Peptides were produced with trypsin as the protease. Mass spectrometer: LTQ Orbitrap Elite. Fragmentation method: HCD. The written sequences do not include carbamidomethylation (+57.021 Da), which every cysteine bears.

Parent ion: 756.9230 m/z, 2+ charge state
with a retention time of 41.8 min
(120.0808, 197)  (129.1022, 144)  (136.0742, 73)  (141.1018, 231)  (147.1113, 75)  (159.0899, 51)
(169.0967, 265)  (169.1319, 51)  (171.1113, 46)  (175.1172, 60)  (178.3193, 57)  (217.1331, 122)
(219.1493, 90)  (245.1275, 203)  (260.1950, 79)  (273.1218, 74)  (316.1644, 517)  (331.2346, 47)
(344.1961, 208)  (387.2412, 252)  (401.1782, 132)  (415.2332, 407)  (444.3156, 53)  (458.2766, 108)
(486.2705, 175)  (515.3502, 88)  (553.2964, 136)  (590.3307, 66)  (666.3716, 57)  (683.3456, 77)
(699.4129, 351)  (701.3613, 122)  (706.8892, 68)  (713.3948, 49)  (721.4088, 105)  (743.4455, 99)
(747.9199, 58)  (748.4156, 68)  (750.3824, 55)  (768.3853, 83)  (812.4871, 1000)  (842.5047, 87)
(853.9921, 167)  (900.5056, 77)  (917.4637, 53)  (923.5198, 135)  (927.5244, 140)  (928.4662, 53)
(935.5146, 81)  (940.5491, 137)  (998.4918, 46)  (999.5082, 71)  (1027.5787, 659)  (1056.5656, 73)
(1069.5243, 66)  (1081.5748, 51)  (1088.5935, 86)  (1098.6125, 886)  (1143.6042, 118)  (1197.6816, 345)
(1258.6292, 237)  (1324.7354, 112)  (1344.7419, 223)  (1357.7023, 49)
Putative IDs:
1. APFVASQPAEALALK (confidence 99%)
Modifications: none
Calculated monoisotopic mass: 1511.8348 Da
Share of listed intensity explained: 73%
Bonds covered: 12 of 14
Observed mass: 1511.831 Da
Residues the ladder does not order: P8-E10
Fragment ions: 120.0808 imm(F) | 129.1022 y1-H2O | 141.1018 a2 | 147.1113 y1 | 169.0967 b2 | 171.1113 internal VA | 217.1331 internal PF-CO | 245.1275 internal PF | 260.1950 y2 | 316.1644 b3 | 331.2346 y3 | 344.1961 internal PFV | 387.2412 a4 | 415.2332 b4 | 444.3156 y4 | 458.2766 a5 | 486.2705 b5 | 515.3502 y5 | 553.2964 internal PAEALA | 590.3307 y12-H2O^2+ | 683.3456 b7-H2O | 701.3613 b7 | 721.4088 y14^2+ | 747.9199 parent-H2O^2+ | 748.4156 parent-NH3^2+ | 812.4871 y8 | 923.5198 y9-NH3 | 940.5491 y9 | 998.4918 b10 | 1027.5787 y10 | 1069.5243 b11 | 1081.5748 y11-NH3 | 1098.6125 y11 | 1197.6816 y12 | 1344.7419 y13